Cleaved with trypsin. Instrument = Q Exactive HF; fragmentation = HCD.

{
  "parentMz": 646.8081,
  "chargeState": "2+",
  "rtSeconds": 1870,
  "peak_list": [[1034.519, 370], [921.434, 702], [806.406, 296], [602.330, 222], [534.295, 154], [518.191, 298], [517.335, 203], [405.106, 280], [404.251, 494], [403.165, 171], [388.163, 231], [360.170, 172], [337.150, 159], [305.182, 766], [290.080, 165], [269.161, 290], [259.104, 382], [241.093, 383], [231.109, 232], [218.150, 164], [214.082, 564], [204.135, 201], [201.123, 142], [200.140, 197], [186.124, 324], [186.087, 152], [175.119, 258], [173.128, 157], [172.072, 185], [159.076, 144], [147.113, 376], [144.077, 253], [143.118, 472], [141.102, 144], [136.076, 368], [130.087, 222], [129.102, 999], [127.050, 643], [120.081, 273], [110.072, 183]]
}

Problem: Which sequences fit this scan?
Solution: [+57.0215]-NSLDC[+57.0215]EIVSAK, fairly high

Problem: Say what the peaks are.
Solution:
y1-H2O 129.102
y1-NH3 130.087
a1 144.077
y1 147.113
internal SA 159.076
b1 172.072
y2-H2O 200.140
y2-NH3 201.123
y2 218.150
a2 231.109
b2-H2O 241.093
b2 259.104
internal C[+57.0215]E 290.080
y3 305.182
internal C[+57.0215]EI 403.165
y4 404.251
internal DC[+57.0215]E 405.106
y5 517.335
internal LDC[+57.0215]E 518.191
y7 806.406
y8 921.434
y9 1034.519